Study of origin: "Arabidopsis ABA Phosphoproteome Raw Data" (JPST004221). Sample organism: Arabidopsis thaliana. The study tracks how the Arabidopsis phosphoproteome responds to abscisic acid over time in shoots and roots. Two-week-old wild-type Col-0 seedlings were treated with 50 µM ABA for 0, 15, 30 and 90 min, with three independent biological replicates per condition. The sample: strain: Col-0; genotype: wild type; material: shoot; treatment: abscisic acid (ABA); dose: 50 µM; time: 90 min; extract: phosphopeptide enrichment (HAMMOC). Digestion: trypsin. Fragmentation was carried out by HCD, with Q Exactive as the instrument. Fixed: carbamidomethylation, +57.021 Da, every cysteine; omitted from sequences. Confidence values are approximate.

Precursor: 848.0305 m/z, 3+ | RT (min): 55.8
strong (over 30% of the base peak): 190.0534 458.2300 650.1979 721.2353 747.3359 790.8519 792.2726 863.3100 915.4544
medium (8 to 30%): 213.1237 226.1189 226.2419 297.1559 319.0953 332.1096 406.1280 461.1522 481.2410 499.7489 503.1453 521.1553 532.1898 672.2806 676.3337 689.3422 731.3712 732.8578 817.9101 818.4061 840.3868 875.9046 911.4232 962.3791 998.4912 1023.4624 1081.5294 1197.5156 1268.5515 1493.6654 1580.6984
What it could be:
1. (ac)-M(ox)ESDEAAAVSPQATT(ph)PSGGTGASGPK (confidence 98%)
PTMs: acetylation on the N-terminus, oxidation on M1 and phosphorylation on T15
Cleavages seen: 15 of 25
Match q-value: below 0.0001
Source protein: WD-40 repeat-containing protein MSI4 (MSI4, O22607)
Species: Arabidopsis thaliana
Observed mass: 2541.070 Da
Ions assigned: 731.37: y9+; 818.41: y10+; 915.45: y11+; 458.23: y11++; 1197.52: y13+; 1268.55: y14+; 1493.67: y16+; 747.34: y16++; 1580.70: y17+; 790.85: y17++; 840.39: y18++; 875.90: y19++; 911.42: y20++; 190.05: b1+; 319.10: b2+; 406.13: b3+; 521.16: b4+; 650.20: b5+; 721.24: b6+; 792.27: b7+; 863.31: b8+; 962.38: b9+; 998.49: y12-H3PO4+; 499.75: y12-H3PO4++; 503.15: b4-H2O+; 226.12: internal PQ; 297.16: internal PQA; 332.11: internal ESD; 461.15: internal ESDE